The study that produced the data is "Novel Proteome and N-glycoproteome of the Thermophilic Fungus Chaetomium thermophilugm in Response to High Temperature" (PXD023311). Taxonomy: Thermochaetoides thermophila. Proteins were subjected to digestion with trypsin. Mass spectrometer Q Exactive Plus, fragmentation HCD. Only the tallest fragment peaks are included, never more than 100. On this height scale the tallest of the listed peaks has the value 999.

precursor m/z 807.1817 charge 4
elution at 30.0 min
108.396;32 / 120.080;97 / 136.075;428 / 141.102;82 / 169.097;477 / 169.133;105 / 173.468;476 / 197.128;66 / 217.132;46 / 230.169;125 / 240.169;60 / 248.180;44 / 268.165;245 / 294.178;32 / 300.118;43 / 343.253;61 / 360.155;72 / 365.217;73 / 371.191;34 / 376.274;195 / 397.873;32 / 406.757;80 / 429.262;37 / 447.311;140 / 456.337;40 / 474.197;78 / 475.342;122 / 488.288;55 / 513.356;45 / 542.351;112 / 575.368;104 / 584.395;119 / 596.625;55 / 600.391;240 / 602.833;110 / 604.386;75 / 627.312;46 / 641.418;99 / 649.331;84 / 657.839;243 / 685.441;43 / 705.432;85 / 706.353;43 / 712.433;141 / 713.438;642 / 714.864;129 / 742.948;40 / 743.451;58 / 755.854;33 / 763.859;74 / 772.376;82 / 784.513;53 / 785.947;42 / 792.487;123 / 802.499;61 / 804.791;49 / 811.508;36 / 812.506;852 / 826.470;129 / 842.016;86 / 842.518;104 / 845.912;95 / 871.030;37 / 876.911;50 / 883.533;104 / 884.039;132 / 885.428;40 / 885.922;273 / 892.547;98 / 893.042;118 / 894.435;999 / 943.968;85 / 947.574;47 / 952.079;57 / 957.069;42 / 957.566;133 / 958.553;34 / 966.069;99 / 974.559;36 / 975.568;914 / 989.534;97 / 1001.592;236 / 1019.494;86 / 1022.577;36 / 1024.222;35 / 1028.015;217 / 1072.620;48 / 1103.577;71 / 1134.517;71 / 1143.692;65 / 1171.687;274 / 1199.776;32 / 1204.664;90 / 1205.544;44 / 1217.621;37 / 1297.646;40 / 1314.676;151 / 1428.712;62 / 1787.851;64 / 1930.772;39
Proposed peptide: (tmt)-LLGAEVYPVPAVPFDNPNNYNHQAK(tmt) (99%)
Calculated monoisotopic mass: 3224.7024 Da
Backbone bonds with an ion: 23 of 24
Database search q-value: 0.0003
Protein match: Cysteine synthase 1 (CTHT_0069910, G0SHG2)
Protein positions: 142-166
Organism: Chaetomium thermophilum
Order not fixed by the main ion series: P10-A11
Ions assigned:
| m/z | ion |
|---|---|
| 120.080 | immonium F |
| 136.075 | immonium Y |
| 141.102 | internal PA-CO |
| 169.097 | internal PA |
| 169.133 | internal PV-CO |
| 197.128 | internal PV |
| 230.169 | tag ion |
| 268.165 | internal VPA |
| 294.178 | internal PVP |
| 343.253 | b1 |
| 360.155 | internal PFD |
| 365.217 | internal PVPA |
| 371.191 | internal LGAE |
| 376.274 | y1 |
| 447.311 | y2 |
| 456.337 | b2 |
| 474.197 | internal PFDN |
| 513.356 | b3 |
| 575.368 | y3 |
| 584.395 | b4 |
| 596.625 | y13^3+ |
| 627.312 | internal PAVPFD |
| 649.331 | y9-NH3^2+ |
| 657.839 | y9^2+ |
| 685.441 | a5 |
| 706.353 | y10-NH3^2+ |
| 712.433 | y4 |
| 713.438 | b5 |
| 714.864 | y10^2+ |
| 763.859 | y11-NH3^2+ |
| 772.376 | y11^2+ |
| 784.513 | a6 |
| 812.506 | b6 |
| 826.470 | y5 |
| 845.912 | y12^2+ |
| 885.428 | y13-H2O^2+ |
| 885.922 | y13-NH3^2+ |
| 894.435 | y13^2+ |
| 943.968 | y14^2+ |
| 947.574 | a7 |
| 957.566 | b7-H2O |
| 975.568 | b7 |
| 989.534 | y6 |
| 1019.494 | y16-NH3^2+ |
| 1028.015 | y16^2+ |
| 1072.620 | b8 |
| 1103.577 | y7 |
| 1143.692 | a9 |
| 1171.687 | b9 |
| 1217.621 | y8 |
| 1297.646 | y9-NH3 |
| 1314.676 | y9 |
| 1428.712 | y10 |
| 1787.851 | y13 |